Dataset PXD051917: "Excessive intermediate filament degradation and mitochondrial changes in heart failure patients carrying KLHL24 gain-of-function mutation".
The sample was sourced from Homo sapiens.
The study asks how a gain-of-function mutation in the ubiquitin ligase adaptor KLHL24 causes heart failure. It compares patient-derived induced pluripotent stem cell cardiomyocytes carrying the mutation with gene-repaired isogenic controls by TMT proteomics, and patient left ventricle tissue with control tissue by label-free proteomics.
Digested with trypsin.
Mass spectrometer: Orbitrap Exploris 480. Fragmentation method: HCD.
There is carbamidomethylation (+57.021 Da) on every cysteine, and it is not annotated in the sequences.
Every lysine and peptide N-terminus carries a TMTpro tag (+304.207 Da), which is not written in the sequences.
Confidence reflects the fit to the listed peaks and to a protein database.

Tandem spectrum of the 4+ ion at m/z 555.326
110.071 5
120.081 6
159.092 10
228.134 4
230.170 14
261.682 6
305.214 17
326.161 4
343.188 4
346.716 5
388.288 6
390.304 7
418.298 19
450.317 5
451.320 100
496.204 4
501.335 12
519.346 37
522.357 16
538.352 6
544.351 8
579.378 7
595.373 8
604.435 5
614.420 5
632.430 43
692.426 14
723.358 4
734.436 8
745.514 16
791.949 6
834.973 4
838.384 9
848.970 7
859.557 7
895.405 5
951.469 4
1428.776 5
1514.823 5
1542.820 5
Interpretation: ITLLWRPPADDGGAK, probability 99%
PTMs: only the fixed ones; Monoisotopic mass: 2217.2767 Da; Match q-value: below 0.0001; Organism: Homo sapiens; Neutral mass: 2217.275 Da; Residues the ladder does not order: W5-R6, P7-D10
What each peak is: 159.092 (imm. W), 261.682 (y2 2+), 305.214 (whole tag), 343.188 (int. WR), 390.304 (a1), 418.298 (b1), 451.320 (y1), 496.204 (int. PPADD), 501.335 (b2-H2O), 519.346 (b2), 522.357 (y2), 544.351 (b6 2+), 579.378 (y3), 604.435 (a3), 614.420 (b3-H2O), 632.430 (b3), 734.436 (b10 2+), 745.514 (b4), 791.949 (b11 2+), 848.970 (b13 2+)